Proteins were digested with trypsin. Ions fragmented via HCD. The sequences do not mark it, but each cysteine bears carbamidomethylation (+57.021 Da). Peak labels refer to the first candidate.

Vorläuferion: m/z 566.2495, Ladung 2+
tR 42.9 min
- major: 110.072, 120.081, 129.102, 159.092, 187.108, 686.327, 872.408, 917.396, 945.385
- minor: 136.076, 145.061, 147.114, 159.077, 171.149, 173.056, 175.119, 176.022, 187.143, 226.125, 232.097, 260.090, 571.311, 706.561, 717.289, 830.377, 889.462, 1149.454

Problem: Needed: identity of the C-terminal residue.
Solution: A (alanine).

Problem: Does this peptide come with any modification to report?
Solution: Negative.

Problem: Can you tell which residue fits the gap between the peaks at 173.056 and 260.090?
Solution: The difference is 87.034, which corresponds to serine (S), residue mass 87.032.

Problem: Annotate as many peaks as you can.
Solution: y2 +PA at 187.108, y5 +RPM at 571.311, y6 +D at 686.327, y7 +W at 872.408, b2 +DG at 173.056, b3 +S at 260.090, b6 +WDR at 717.289, b8 +PM at 945.385, a2 at 145.061, a8 at 917.396, W immonium at 159.092

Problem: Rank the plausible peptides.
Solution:
1. DGSWDRPMPA (99%)

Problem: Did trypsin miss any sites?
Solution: No, none.